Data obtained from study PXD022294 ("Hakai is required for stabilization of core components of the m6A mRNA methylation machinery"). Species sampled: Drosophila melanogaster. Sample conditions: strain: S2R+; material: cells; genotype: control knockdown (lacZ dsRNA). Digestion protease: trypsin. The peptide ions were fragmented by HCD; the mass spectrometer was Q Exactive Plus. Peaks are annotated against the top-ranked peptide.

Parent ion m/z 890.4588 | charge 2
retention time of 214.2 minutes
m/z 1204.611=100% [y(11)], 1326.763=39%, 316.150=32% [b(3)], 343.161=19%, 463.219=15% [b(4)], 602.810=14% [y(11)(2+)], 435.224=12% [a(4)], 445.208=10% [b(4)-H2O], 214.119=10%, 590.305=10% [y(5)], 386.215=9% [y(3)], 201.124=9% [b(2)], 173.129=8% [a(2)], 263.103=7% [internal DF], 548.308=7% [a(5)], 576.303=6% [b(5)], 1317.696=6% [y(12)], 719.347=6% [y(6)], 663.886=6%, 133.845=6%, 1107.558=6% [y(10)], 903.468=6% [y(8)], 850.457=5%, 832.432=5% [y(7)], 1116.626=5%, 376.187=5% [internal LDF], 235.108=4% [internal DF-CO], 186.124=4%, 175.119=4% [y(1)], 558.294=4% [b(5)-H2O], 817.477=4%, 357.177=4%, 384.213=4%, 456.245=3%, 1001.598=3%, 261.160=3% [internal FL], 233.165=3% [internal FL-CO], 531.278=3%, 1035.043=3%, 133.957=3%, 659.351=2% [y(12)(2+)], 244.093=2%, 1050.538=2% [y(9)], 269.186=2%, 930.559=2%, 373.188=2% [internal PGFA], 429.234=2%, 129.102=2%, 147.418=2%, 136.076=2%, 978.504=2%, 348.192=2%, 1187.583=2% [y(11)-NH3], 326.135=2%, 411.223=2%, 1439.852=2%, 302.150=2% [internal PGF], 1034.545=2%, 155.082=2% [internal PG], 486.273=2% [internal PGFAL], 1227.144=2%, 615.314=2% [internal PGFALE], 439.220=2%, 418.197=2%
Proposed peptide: SLDFLPGFALEGFPNR 99%
PTMs: none
Formula: C84H122N20O23
Precursor error: +2.2 ppm
Bond coverage: 12 of 15
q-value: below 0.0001
Observed mass: 1778.903 Da
Stretches of unproven order: S1-L2, G12-F13, P14-N15